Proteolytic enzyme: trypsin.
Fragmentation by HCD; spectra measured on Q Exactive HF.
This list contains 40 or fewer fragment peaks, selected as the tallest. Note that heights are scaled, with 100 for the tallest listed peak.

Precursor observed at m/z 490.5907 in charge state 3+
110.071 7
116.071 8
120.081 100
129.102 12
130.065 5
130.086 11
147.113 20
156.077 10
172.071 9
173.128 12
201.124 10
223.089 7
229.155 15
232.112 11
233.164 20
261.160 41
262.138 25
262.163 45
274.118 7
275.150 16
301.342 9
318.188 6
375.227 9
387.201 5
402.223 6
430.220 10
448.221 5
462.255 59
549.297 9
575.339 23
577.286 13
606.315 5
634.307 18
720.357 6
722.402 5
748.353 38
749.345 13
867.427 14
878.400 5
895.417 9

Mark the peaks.
147.11 is y(1), 262.14 is y(2), 375.23 is y(3), 462.26 is y(4), 575.34 is y(5), 722.40 is y(6), 430.22 is b(3), 577.29 is b(4), 634.31 is b(5), 748.35 is b(6), 895.42 is b(7), 448.22 is b(7)(2+), 129.10 is y(1)-H2O, 130.09 is y(1)-NH3, 878.40 is b(7)-NH3, 402.22 is a(3), 606.32 is a(5), 720.36 is a(6), 867.43 is a(7), 172.07 is int(GN), 173.13 is int(IS-CO), 201.12 is int(IS), 233.16 is int(FI-CO), 261.16 is int(FI), 274.12 is int(SW), 120.08 is immonium F

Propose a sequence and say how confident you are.
RSWFGNFISLDK
Confidence: near certain, 99%